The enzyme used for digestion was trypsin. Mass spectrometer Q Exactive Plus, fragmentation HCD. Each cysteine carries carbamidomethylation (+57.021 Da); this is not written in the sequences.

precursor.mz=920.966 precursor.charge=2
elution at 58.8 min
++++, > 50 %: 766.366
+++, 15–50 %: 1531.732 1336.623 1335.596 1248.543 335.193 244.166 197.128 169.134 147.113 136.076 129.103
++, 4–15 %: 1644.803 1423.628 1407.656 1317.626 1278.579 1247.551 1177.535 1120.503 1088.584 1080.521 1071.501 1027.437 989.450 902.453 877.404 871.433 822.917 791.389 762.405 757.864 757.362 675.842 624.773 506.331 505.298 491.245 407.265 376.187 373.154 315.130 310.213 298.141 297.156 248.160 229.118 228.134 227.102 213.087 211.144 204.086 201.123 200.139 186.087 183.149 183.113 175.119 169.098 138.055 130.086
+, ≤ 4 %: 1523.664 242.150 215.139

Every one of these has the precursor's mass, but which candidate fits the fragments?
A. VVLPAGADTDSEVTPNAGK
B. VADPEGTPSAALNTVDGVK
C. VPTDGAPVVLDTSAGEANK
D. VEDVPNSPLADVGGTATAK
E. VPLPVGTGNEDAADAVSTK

(E)
How many b and y ions does each candidate match? 3 for A, 2 for B, 5 for C, 3 for D and 19 for E.

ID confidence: 0.99
Fragment matches: y_1 (147.113) | y_2 (248.160) | y_3 (335.193) | y_5 (505.298) | y_8 (762.405) | y_11 (1120.503) | y_12 (1177.535) | y_13 (1278.579) | y_14 (1335.596) | y_16 (1531.732) | y_16++ (766.366) | y_17 (1644.803) | y_17++ (822.917) | y_18++ (871.433) | b_2 (197.128) | b_3 (310.213) | b_4 (407.265) | b_5 (506.331) | b_14 (1336.623) | y_1-H2O (129.103) | y_1-NH3 (130.086) | y_10-NH3 (989.450) | y_16-H2O++ (757.362) | a_2 (169.134) | internal PL-CO (183.149) | internal PL (211.144) | y_16-H2O++ isotope (757.864)